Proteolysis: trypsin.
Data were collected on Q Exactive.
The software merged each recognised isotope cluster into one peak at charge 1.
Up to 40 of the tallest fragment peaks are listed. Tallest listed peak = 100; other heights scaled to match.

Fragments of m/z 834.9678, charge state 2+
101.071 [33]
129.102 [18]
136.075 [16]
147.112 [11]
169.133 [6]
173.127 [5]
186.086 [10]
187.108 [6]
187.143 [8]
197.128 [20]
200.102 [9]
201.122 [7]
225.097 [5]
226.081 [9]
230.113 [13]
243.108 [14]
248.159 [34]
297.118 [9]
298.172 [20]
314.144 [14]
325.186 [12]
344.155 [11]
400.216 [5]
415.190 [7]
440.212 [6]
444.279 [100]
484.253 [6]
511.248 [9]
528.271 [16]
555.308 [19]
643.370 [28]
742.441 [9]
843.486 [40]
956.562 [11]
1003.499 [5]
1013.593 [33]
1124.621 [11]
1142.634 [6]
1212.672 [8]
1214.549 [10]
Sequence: LTQNAQGITVAQPVTK (0.99)
Formula: C72H125N21O24
Error: +0.2 ppm
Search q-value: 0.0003
Measured neutral mass: 1667.921 Da
Peak annotations: 101.071: imm. Q | 129.102: y1-H2O | 147.112: y1 | 173.127: internal TV-CO | 186.086: internal NA | 187.143: a2 | 197.128: b2-H2O | 200.102: internal AQ | 201.122: internal TV | 230.113: internal TQ | 243.108: internal QN | 248.159: y2 | 298.172: internal PVT | 314.144: internal QNA | 325.186: b3-H2O | 344.155: internal TQN | 400.216: internal QGIT | 415.190: internal TQNA | 440.212: b4-NH3 | 444.279: y4 | 511.248: b5-NH3 | 528.271: b5 | 555.308: y5-NH3 | 643.370: y6 | 742.441: y7 | 843.486: y8 | 956.562: y9 | 1013.593: y10 | 1124.621: y11-NH3 | 1212.672: y12